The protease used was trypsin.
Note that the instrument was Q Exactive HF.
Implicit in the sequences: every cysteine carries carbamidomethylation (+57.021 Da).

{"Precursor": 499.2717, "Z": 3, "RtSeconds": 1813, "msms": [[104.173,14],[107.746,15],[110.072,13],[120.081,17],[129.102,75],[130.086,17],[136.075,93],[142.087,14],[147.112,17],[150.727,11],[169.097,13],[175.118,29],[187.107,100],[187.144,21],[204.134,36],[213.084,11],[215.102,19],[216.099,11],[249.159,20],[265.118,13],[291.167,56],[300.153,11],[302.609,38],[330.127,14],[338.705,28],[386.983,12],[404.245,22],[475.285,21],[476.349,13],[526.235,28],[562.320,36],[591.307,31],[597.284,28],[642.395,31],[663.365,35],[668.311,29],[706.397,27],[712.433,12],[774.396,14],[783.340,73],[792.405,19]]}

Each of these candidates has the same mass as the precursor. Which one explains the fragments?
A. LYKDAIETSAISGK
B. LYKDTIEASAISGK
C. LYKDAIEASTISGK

A.

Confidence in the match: confident
Marked peaks: 129.10 y1-H2O | 130.09 y1-NH3 | 136.08 immonium Y | 147.11 y1 | 187.11 y2-NH3 | 204.13 y2 | 249.16 a2 | 291.17 y3 | 300.15 DAI internal | 404.25 y4 | 475.29 y5 | 562.32 y6 | 591.31 b5 | 663.37 y7 | 774.40 y8-H2O | 792.41 y8